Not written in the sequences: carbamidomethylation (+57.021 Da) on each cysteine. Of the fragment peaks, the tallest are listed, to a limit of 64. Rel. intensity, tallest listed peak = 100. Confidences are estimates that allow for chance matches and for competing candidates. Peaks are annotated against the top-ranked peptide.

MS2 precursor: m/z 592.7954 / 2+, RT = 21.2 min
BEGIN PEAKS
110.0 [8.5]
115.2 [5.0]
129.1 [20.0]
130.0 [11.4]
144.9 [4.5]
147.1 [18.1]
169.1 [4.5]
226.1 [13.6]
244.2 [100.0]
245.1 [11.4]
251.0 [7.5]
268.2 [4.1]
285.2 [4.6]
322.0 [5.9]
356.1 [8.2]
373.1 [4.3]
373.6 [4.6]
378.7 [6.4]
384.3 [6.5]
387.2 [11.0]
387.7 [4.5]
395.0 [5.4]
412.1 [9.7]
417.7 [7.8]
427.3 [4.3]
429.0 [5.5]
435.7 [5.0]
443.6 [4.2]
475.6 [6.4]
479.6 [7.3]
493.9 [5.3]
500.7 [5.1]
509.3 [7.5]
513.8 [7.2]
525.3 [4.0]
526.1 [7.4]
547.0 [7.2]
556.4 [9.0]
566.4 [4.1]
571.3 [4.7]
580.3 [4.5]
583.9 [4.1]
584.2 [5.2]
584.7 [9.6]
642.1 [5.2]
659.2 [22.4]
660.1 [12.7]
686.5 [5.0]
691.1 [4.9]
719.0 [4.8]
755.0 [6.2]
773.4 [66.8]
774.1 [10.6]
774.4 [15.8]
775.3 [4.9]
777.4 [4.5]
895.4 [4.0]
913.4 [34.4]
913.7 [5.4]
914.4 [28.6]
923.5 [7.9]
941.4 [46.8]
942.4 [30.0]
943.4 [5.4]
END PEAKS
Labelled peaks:
mz,ion
244.2,y(2)+
773.4,b(6)+
941.4,b(8)+
913.4,a(8)+
942.4,b(8)+ M+1
659.2,b(5)+
129.1,y(1)-H2O+
147.1,y(1)+
226.1,y(2)-H2O+
660.1,b(5)+ M+1
387.2,b(6)++
412.1,y(4)+
584.7,parent-NH3++
356.1,a(3)+
509.3,y(5)-NH3+
384.3,b(3)+
285.2,b(2)+
268.2,b(2)-NH3+
583.9,parent-H2O++
Possible peptides:
1. QRVCDNPAPK, probability 98%
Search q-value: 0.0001
Protein match: Properdin (Cfp, P11680)
Residues: 156-165

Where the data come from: The origin of the sample is Mus musculus. Protease for the digest: trypsin. MS2 resolution: low (0.5 m/z tolerance).